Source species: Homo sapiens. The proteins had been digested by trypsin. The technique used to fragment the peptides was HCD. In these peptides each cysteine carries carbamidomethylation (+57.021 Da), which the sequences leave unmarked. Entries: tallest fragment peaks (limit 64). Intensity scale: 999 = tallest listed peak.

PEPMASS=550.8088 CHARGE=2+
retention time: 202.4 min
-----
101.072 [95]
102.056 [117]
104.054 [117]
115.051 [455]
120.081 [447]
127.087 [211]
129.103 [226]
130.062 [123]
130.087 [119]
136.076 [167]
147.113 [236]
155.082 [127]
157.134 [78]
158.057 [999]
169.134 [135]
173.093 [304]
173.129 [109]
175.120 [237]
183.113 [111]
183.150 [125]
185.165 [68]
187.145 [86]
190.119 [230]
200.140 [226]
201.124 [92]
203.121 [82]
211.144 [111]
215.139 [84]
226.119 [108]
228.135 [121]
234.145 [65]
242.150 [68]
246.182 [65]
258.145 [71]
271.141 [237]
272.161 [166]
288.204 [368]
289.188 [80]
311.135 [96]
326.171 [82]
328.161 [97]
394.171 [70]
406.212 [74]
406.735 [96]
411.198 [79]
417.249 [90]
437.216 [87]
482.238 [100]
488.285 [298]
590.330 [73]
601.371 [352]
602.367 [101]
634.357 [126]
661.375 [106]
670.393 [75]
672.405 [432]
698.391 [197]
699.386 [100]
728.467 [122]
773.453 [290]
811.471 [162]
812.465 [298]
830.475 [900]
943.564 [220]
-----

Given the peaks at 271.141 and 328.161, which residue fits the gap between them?
The spacing comes out at 57.020. That corresponds to glycine (G), residue mass 57.021.

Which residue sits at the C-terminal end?
Arginine (R)

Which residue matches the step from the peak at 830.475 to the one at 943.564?
The difference is 113.089, which corresponds to leucine or isoleucine (L/I), residue mass 113.084.

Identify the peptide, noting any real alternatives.
  (carb)-NLGTALAELR [99%]

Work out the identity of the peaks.
| m/z | ion |
|---|---|
| 102.056 | E immonium |
| 130.062 | a1 |
| 155.082 | int. TA-H2O |
| 158.057 | b1 |
| 173.093 | int. TA |
| 175.120 | y1 |
| 271.141 | b2 |
| 272.161 | int. LGT |
| 288.204 | y2 |
| 311.135 | b3-NH3 |
| 328.161 | b3 |
| 406.735 | y8-H2O^2+ |
| 411.198 | b4-H2O |
| 417.249 | y3 |
| 482.238 | b5-H2O |
| 488.285 | y4 |
| 601.371 | y5 |
| 672.405 | y6 |
| 773.453 | y7 |
| 812.465 | y8-H2O |
| 830.475 | y8 |
| 943.564 | y9 |

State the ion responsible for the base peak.
Peak m/z 158.057 -> b1: the first residue (N), charge 1+.

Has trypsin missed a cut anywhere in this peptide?
Zero.

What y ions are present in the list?
y1, y2, y3, y4, y5, y6, y7, y8 and y9.

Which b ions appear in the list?
b1, b2 and b3.